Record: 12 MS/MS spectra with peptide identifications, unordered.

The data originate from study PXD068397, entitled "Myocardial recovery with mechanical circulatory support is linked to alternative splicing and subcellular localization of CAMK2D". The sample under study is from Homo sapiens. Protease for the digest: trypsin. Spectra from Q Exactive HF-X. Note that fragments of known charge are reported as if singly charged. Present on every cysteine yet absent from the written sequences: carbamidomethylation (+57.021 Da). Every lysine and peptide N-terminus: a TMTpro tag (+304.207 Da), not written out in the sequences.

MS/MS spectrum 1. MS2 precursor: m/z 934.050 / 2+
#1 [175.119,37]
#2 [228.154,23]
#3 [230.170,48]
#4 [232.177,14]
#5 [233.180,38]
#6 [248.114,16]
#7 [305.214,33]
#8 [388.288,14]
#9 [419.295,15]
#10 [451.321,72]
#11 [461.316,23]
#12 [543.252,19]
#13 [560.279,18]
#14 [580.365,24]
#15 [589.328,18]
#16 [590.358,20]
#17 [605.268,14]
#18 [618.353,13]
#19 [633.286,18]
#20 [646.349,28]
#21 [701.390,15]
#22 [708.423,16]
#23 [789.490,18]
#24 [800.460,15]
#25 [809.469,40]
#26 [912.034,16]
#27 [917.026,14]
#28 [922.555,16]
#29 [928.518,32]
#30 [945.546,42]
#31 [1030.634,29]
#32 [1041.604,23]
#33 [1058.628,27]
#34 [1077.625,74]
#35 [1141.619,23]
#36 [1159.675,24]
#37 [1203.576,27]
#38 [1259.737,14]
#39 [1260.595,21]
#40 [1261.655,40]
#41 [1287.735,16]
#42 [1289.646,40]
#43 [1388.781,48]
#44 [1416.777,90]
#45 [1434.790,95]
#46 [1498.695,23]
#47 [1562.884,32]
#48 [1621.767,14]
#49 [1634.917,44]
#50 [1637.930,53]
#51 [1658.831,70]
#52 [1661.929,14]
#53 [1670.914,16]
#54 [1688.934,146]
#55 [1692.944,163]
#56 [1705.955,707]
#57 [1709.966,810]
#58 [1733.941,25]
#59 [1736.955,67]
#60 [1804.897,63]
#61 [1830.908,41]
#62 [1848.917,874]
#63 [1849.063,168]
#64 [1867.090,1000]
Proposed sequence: REQVQITQEK (90%)
PTMs: only the fixed ones | Chemical formula: C68[13C]14H141N19[15N]4O25 | Calculated mass: 1866.0820 Da | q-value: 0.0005 | Precursor neutral mass: 1866.085 Da
Peak labels:
ion	m/z
cleaved tag	305.214
y(1)	451.321
b(1)	461.316
y(2)	580.365
b(2)	590.358
b(3)-NH3	701.390
y(3)	708.423
b(4)-NH3	800.460
y(4)	809.469
y(5)	922.555
b(5)-NH3	928.518
b(5)	945.546
a(6)	1030.634
b(6)-NH3	1041.604
b(6)	1058.628
b(7)	1159.675
y(8)-H2O	1259.737
b(8)	1287.735
y(9)-H2O	1388.781
b(9)	1416.777
p	1867.090

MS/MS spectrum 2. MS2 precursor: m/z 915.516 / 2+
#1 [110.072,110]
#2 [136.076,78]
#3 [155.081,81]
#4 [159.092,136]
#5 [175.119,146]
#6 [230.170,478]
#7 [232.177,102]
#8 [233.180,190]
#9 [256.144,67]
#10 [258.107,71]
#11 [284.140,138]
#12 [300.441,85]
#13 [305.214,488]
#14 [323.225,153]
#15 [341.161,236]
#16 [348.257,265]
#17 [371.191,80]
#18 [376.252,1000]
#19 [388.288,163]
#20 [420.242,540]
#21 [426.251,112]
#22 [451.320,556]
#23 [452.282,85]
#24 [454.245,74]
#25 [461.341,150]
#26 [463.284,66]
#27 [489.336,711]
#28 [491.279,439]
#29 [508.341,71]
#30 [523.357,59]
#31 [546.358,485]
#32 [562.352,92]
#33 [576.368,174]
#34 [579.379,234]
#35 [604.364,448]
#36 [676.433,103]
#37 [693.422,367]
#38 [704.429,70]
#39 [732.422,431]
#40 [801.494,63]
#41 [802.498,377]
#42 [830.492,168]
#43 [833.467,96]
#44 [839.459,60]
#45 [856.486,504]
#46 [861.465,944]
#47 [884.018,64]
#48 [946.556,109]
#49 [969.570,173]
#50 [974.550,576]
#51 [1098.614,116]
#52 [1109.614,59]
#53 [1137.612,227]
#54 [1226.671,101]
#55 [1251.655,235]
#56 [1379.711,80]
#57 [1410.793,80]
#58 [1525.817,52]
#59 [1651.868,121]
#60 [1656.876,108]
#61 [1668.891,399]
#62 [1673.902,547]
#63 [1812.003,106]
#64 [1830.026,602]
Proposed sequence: DALQEIYNQK (99%)
PTMs: only the fixed ones | Chemical formula: C69[13C]14H134N16[15N]4O25 | Calculated mass: 1829.0180 Da | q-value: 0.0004 | Precursor neutral mass: 1829.017 Da
Peak labels:
ion	m/z
imm. Y	136.076
internal QE	258.107
cleaved tag	305.214
internal LQE	371.191
b(1)	420.242
y(1)	451.320
a(2)	463.284
b(2)	491.279
y(2)-NH3	562.352
a(3)	576.368
y(2)	579.379
b(3)	604.364
y(3)	693.422
a(4)	704.429
b(4)	732.422
a(5)	833.467
y(4)-NH3	839.459
y(4)	856.486
b(5)	861.465
a(6)	946.556
y(5)	969.570
b(6)	974.550
y(6)	1098.614
a(7)	1109.614
b(7)	1137.612
y(7)	1226.671
b(8)	1251.655
b(9)	1379.711
y(9)	1410.793
p	1830.026

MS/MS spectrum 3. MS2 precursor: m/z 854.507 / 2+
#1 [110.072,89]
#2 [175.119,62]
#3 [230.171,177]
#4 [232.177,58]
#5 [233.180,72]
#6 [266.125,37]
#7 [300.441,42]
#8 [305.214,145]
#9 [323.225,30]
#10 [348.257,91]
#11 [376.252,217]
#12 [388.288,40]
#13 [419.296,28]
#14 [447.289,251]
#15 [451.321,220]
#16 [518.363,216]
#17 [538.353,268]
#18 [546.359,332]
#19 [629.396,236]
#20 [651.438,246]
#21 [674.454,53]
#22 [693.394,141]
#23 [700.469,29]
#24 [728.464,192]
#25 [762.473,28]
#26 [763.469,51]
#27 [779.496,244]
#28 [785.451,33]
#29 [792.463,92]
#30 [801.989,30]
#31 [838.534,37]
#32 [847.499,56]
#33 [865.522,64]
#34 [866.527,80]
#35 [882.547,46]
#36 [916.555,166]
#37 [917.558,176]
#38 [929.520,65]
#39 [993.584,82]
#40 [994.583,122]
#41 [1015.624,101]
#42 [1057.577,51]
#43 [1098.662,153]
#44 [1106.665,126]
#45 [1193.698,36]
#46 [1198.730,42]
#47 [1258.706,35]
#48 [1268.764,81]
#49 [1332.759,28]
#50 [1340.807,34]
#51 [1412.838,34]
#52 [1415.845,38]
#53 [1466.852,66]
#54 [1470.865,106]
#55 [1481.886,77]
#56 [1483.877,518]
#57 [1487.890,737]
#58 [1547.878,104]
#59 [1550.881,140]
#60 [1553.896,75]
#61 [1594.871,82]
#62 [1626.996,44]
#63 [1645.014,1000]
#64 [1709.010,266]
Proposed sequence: AAVM(ox)VHQLSK (99%)
PTMs: oxidation on M4 | Chemical formula: C63[13C]14H132N16[15N]4O20S | Calculated mass: 1706.9999 Da | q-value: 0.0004 | Precursor neutral mass: 1706.999 Da
Peak labels:
ion	m/z
imm. H	110.072
cleaved tag	305.214
a(1)	348.257
b(1)	376.252
a(2)	419.296
b(2)	447.289
y(1)	451.321
a(3)	518.363
y(2)	538.353
b(3)	546.359
b(4)-CH4SO	629.396
y(3)	651.438
b(4)	693.394
b(5)-CH4SO	728.464
y(4)-NH3	762.473
y(4)	779.496
b(5)	792.463
b(6)-CH4SO	865.522
y(5)	916.555
y(5) iso1	917.558
b(6)	929.520
b(7)-CH4SO	993.584
y(6)	1015.624
b(7)	1057.577
y(7)-CH4SO	1098.662
b(8)-CH4SO	1106.665
b(9)-CH4SO	1193.698
y(9)-CH4SO	1268.764
y(9)	1332.759

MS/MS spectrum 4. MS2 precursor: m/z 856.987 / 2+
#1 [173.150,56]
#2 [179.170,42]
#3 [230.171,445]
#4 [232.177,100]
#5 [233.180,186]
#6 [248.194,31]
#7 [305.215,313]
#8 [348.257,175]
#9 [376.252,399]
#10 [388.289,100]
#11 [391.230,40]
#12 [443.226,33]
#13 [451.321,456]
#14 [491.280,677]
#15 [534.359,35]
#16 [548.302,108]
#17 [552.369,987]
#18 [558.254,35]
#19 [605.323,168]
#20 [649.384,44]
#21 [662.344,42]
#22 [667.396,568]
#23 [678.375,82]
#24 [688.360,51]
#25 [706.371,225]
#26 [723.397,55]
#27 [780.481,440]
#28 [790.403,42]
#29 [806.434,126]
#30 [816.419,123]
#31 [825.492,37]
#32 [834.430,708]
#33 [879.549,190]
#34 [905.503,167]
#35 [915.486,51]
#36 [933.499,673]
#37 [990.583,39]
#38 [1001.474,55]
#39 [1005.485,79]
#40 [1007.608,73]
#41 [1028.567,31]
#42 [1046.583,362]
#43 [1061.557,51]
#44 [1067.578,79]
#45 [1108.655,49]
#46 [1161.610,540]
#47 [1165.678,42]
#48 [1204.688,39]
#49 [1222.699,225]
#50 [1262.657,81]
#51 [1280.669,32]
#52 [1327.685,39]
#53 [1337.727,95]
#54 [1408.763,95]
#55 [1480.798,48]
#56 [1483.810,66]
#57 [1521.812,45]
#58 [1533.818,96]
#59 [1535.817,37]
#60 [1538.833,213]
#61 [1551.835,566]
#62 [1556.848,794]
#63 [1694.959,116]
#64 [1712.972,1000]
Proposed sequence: ADGGTQVIDTK (99%)
PTMs: only the fixed ones | Chemical formula: C61[13C]14H127N15[15N]4O25 | Calculated mass: 1711.9602 Da | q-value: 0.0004 | Precursor neutral mass: 1711.959 Da
Peak labels:
ion	m/z
cleaved tag	305.215
a(1)	348.257
b(1)	376.252
y(1)	451.321
b(2)	491.280
y(2)-H2O	534.359
b(3)	548.302
y(2)	552.369
b(4)	605.323
y(3)-H2O	649.384
y(3)	667.396
a(5)	678.375
b(5)-H2O	688.360
b(5)	706.371
y(4)	780.481
a(6)	806.434
b(6)-H2O	816.419
b(6)	834.430
y(5)	879.549
a(7)	905.503
b(7)-H2O	915.486
b(7)	933.499
y(6)-NH3	990.583
y(6)	1007.608
b(8)-H2O	1028.567
b(8)	1046.583
y(7)	1108.655
b(9)	1161.610
y(8)	1165.678
y(9)-H2O	1204.688
y(9)	1222.699
b(10)	1262.657
y(10)	1337.727
p	1712.972

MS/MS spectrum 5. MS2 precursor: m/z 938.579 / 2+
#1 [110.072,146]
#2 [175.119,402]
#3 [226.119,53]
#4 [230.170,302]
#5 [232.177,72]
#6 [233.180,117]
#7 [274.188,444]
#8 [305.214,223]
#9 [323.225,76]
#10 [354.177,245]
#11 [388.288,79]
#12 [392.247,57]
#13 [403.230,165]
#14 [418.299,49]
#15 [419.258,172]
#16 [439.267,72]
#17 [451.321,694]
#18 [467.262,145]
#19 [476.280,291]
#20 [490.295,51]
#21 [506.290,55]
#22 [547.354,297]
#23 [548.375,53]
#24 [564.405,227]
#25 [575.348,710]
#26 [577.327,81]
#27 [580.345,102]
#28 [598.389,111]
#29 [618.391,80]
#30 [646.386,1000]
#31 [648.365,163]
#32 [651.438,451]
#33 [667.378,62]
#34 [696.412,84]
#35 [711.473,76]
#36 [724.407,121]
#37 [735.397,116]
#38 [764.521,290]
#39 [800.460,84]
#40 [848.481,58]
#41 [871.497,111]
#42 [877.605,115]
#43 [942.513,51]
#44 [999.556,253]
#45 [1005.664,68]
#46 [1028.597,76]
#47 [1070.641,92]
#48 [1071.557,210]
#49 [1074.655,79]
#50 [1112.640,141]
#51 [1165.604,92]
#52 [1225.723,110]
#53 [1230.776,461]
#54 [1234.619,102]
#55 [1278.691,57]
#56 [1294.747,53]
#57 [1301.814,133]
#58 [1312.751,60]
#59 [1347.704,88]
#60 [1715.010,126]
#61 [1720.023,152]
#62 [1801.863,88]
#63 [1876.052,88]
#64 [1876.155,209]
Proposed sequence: NGVAPGAQILSIK (99%)
PTMs: only the fixed ones | Chemical formula: C72[13C]14H148N18[15N]4O23 | Calculated mass: 1875.1439 Da | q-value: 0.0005 | Precursor neutral mass: 1875.143 Da
Peak labels:
ion	m/z
internal APG	226.119
cleaved tag	305.214
internal PGAQ	354.177
b(1)	419.258
y(1)	451.321
internal PGAQI	467.262
b(2)	476.280
a(3)	547.354
y(2)	564.405
b(3)	575.348
internal PGAQIL	580.345
a(4)	618.391
b(4)	646.386
y(3)	651.438
y(4)	764.521
b(6)	800.460
b(7)	871.497
y(5)	877.605
b(8)	999.556
y(6)	1005.664
b(9)	1112.640
b(10)	1225.723
y(9)	1230.776
b(11)-H2O	1294.747
y(10)	1301.814
b(11)	1312.751
p	1876.155

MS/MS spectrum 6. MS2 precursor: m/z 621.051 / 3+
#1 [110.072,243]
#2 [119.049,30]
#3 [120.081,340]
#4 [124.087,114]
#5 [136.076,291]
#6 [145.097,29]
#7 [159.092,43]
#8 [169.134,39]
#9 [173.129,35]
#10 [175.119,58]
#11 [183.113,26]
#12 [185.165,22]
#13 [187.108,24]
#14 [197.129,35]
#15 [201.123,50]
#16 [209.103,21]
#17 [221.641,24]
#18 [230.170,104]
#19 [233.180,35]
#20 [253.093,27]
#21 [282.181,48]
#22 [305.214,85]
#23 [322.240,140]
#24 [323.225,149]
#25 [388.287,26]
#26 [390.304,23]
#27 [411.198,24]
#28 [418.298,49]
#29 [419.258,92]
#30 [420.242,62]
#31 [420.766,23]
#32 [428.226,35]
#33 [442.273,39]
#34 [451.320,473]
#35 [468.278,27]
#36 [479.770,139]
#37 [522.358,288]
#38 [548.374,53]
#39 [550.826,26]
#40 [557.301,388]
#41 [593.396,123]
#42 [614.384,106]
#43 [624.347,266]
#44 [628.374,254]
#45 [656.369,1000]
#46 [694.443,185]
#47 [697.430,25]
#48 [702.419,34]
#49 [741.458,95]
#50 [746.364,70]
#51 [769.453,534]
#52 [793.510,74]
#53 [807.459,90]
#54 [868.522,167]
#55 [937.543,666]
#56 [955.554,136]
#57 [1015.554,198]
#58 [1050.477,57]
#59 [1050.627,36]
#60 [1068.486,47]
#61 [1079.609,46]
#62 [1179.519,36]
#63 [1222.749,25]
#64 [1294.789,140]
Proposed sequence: HDVIVSIVTAAK (99%)
PTMs: only the fixed ones | Chemical formula: C72[13C]14H147N17[15N]4O23 | Calculated mass: 1860.1330 Da | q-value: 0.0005 | Precursor neutral mass: 1860.131 Da
Peak labels:
ion	m/z
imm. H	110.072
internal SI-CO	173.129
internal SI-H2O	183.113
internal VS	187.108
internal SI	201.123
b(1)++	221.641
cleaved tag	305.214
b(1)	442.273
y(1)	451.320
y(2)	522.358
b(2)	557.301
y(3)	593.396
a(3)	628.374
b(3)	656.369
y(4)	694.443
a(4)	741.458
b(4)	769.453
y(5)	793.510
b(5)	868.522
b(6)-H2O	937.543
b(6)	955.554
b(7)-H2O	1050.627

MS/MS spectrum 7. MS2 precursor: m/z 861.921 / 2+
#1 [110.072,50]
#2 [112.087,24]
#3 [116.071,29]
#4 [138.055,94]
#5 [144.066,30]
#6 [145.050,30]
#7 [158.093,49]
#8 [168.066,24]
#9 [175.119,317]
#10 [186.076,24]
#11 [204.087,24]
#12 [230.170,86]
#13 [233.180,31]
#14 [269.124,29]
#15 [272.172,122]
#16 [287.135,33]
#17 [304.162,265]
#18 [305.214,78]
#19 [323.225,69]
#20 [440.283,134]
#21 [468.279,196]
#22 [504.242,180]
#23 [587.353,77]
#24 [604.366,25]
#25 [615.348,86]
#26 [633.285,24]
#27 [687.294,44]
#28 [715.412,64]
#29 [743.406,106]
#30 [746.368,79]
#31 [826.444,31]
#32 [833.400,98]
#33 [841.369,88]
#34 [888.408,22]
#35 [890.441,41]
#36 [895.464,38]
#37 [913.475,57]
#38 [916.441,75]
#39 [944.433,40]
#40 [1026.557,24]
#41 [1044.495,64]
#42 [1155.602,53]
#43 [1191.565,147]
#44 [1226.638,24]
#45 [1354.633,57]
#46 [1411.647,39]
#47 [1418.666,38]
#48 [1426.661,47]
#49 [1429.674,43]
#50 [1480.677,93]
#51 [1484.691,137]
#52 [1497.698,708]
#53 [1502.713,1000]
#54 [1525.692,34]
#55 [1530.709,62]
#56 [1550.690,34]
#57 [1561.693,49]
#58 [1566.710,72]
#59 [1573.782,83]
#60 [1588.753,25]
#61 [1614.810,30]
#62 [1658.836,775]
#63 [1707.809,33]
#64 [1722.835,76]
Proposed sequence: YFQM(ox)SLEAEER (99%)
PTMs: oxidation on M4 | Chemical formula: C69[13C]7H116N16[15N]2O25S | Calculated mass: 1721.8255 Da | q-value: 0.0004 | Precursor neutral mass: 1721.827 Da
Peak labels:
ion	m/z
imm. R-NH3	112.087
y(1)-NH3	158.093
y(1)	175.119
y(2)-NH3	287.135
y(2)	304.162
cleaved tag	305.214
a(1)	440.283
b(1)	468.279
y(4)	504.242
a(2)	587.353
b(2)	615.348
y(5)	633.285
a(3)	715.412
b(3)	743.406
y(6)	746.368
b(4)-CH4SO	826.444
y(7)	833.400
b(4)	890.441
b(5)-CH4SO	913.475
y(8)-CH4SO	916.441
b(6)-CH4SO	1026.557
y(9)-CH4SO	1044.495
b(7)-CH4SO	1155.602
y(10)-CH4SO	1191.565
b(8)-CH4SO	1226.638
b(10)-H2O	1530.709
p	1722.835

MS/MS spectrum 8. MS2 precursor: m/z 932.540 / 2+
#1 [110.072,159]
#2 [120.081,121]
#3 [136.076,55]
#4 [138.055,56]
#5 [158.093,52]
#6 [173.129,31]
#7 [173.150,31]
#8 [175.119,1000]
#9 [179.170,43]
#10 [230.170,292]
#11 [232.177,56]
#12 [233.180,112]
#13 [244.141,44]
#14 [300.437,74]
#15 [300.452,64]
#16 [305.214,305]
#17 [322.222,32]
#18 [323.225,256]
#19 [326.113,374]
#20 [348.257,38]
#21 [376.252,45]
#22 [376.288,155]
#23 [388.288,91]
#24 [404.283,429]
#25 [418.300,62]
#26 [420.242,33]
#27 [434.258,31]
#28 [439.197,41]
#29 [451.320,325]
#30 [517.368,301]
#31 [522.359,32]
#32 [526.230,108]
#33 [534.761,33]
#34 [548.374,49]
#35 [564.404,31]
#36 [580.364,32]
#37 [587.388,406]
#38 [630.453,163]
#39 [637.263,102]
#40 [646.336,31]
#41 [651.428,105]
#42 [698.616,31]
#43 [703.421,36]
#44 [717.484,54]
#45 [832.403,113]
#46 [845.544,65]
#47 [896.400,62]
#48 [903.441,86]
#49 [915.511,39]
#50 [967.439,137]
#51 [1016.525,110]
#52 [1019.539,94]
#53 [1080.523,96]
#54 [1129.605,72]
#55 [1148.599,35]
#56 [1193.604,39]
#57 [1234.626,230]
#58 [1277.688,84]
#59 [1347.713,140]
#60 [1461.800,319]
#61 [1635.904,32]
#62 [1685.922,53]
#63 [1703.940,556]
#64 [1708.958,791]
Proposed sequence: VLISQSTEDIVLSR (99%)
PTMs: only the fixed ones | Chemical formula: C75[13C]7H143N19[15N]2O27 | Calculated mass: 1863.0638 Da | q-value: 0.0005 | Precursor neutral mass: 1863.065 Da
Peak labels:
ion	m/z
y(1)-NH3	158.093
y(1)	175.119
y(2)-H2O	244.141
cleaved tag	305.214
a(1)	376.288
b(1)	404.283
b(2)	517.368
y(5)	587.388
b(3)	630.453
b(4)	717.484
b(5)	845.544
y(9)	1019.539
y(11)	1234.626
b(9)	1277.688
y(12)	1347.713

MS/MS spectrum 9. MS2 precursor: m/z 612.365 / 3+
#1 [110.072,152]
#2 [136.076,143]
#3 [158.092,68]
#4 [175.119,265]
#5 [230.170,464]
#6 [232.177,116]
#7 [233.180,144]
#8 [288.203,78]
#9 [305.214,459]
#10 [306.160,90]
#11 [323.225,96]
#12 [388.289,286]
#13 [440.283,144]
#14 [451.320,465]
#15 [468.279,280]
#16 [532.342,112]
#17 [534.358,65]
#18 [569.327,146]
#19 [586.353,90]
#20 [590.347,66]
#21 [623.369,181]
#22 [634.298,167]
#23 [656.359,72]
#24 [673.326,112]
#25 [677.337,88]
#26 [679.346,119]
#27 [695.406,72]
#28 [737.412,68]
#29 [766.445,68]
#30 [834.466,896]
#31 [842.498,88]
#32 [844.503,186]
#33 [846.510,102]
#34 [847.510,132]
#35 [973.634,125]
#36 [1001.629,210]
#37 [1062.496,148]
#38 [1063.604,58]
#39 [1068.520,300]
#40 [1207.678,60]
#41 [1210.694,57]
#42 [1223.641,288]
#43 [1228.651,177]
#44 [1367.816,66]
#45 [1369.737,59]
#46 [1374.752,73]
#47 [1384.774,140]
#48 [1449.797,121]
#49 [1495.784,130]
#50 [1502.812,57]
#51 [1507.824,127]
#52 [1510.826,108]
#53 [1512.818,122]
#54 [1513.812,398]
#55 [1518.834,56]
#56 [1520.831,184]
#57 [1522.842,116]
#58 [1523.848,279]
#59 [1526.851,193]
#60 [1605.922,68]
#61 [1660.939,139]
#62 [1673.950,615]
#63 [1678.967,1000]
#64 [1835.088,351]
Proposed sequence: YTKPNGDK (99%)
PTMs: only the fixed ones | Chemical formula: C64[13C]21H138N14[15N]6O23 | Calculated mass: 1834.0770 Da | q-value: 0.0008 | Precursor neutral mass: 1834.073 Da
Peak labels:
ion	m/z
imm. Y	136.076
cleaved tag	305.214
a(1)	440.283
y(1)	451.320
b(1)	468.279
b(2)	569.327
y(3)	623.369
y(4)	737.412
y(5)	834.466
a(3)	973.634
b(3)	1001.629
y(7)	1367.816
b(7)	1384.774
p	1835.088

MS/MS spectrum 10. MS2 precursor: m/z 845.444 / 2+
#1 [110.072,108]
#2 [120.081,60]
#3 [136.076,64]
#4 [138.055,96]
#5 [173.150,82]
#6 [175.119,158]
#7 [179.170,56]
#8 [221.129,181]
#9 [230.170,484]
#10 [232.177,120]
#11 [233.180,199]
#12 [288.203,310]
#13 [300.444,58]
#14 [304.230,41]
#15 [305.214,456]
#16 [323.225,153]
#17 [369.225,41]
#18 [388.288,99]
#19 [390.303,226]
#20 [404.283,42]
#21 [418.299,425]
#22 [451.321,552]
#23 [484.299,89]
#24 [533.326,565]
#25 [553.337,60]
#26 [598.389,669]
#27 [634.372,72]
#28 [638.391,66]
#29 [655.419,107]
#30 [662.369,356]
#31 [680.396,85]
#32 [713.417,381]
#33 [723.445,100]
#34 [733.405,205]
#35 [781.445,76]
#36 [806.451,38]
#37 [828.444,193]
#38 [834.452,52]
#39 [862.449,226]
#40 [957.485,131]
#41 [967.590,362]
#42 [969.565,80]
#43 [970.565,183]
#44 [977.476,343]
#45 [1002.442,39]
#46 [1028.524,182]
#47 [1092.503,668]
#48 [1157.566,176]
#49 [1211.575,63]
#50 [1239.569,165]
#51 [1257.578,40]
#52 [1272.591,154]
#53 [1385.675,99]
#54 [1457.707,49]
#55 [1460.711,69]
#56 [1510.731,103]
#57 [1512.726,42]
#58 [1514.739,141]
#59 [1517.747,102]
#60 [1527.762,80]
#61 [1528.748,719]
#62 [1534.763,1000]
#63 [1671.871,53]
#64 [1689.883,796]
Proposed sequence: LDEAEDDFK (99%)
PTMs: only the fixed ones | Chemical formula: C62[13C]14H118N12[15N]4O26 | Calculated mass: 1688.8754 Da | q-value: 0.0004 | Precursor neutral mass: 1688.873 Da
Peak labels:
ion	m/z
imm. F	120.081
cleaved tag	305.214
a(1)	390.303
b(1)	418.299
y(1)	451.321
b(2)	533.326
y(2)	598.389
a(3)	634.372
b(3)	662.369
y(3)	713.417
b(4)	733.405
y(4)	828.444
a(5)	834.452
b(5)	862.449
y(5)	957.485
b(6)	977.476
y(6)	1028.524
b(7)	1092.503
y(7)	1157.566
a(8)	1211.575
b(8)	1239.569
y(8)	1272.591
p	1689.883

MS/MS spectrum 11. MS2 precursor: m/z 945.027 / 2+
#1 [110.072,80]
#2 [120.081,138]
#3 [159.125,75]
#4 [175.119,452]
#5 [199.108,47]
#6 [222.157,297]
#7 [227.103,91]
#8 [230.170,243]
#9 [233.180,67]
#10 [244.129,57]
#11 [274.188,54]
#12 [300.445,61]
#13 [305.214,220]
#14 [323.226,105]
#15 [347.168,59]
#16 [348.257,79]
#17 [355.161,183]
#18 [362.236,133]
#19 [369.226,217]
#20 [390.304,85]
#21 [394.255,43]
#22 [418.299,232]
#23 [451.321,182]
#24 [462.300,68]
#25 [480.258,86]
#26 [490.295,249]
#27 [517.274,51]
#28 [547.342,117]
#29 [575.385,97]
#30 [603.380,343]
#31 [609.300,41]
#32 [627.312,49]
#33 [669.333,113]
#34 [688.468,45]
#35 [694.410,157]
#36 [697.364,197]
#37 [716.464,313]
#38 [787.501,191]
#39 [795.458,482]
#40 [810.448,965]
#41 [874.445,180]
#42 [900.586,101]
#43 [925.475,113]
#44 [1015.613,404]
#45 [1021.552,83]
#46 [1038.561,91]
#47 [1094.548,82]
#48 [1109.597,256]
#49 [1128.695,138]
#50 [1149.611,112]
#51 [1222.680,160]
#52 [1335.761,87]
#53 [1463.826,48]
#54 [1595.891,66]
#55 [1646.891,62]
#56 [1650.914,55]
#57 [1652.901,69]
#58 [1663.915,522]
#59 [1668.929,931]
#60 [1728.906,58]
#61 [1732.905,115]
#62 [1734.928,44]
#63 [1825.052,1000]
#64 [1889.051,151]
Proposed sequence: GQLIALDLPM(ox)AVGDR (99%)
PTMs: oxidation on M10 | Chemical formula: C76[13C]7H142N20[15N]2O25S | Calculated mass: 1888.0413 Da | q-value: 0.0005 | Precursor neutral mass: 1888.039 Da
Peak labels:
ion	m/z
y(1)	175.119
cleaved tag	305.214
y(3)	347.168
b(1)	362.236
a(2)	462.300
b(2)	490.295
y(5)	517.274
a(3)	575.385
b(3)	603.380
a(4)	688.468
y(7)-CH4SO	697.364
b(4)	716.464
b(5)	787.501
y(8)-CH4SO	810.448
y(8)	874.445
b(6)	900.586
y(9)-CH4SO	925.475
b(7)	1015.613
y(10)-CH4SO	1038.561
y(11)-CH4SO	1109.597
b(8)	1128.695
y(12)-CH4SO	1222.680
y(13)-CH4SO	1335.761
y(14)-CH4SO	1463.826
p	1889.051

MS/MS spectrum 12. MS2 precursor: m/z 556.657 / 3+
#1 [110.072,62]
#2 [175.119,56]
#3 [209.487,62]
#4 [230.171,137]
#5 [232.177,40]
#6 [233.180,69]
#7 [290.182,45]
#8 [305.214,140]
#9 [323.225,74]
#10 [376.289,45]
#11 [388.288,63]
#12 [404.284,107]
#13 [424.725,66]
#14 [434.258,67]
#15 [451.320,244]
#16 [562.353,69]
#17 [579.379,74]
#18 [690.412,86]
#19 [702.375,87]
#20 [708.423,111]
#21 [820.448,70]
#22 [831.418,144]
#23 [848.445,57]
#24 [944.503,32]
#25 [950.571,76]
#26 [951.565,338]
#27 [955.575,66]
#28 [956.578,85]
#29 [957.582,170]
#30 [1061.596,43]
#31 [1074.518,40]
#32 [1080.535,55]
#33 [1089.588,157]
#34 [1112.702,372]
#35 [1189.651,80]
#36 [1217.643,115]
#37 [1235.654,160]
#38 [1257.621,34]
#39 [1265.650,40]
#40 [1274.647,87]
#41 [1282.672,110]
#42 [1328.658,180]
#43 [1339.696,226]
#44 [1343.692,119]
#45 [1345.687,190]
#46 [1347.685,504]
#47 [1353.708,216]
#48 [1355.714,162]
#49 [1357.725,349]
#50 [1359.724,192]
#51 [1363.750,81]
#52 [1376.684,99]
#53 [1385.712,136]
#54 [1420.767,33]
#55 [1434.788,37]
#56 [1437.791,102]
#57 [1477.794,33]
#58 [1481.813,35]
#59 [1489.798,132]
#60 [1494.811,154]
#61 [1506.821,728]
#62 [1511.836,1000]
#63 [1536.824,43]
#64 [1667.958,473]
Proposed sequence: EREELQQK (90%)
PTMs: only the fixed ones | Chemical formula: C59[13C]14H124N16[15N]4O23 | Calculated mass: 1666.9499 Da | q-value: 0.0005 | Precursor neutral mass: 1666.949 Da
Peak labels:
ion	m/z
cleaved tag	305.214
b(4)++	424.725
b(1)	434.258
y(1)	451.320
y(2)	579.379
y(3)-NH3	690.412
b(3)-NH3	702.375
a(4)	820.448
b(4)-NH3	831.418
b(4)	848.445
b(5)-NH3	944.503
a(6)	1061.596
b(6)	1089.588
a(7)	1189.651
b(7)	1217.643
p	1667.958